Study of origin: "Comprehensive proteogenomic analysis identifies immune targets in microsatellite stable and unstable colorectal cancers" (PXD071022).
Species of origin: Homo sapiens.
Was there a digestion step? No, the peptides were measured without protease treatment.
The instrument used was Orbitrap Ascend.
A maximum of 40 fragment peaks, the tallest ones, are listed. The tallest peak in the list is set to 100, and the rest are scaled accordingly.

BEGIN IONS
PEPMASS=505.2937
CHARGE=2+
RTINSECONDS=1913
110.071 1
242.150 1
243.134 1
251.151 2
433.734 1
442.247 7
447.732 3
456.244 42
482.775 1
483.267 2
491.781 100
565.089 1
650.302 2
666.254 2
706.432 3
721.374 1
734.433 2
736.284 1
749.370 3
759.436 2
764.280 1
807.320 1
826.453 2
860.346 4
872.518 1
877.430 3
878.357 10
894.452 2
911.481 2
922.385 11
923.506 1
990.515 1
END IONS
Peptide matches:
1) HLKQQVSGL | 90%
Modified residues: none; Monoisotopic mass: 1008.5716 Da; Mass error: +1.2 ppm; Share of listed intensity explained: 5%; Bonds covered: 3 of 8; From protein: Ubiquitin-like protein ISG15 (ISG15, P05161); Position in protein: 106-114; Taxon: Homo sapiens; Order taken from the database: K3-V6, S7-L9
Peak assignments: H immonium = 110.071, b2 = 251.151, a6 = 706.432, b6 = 734.433, y7 = 759.436, y8 = 872.518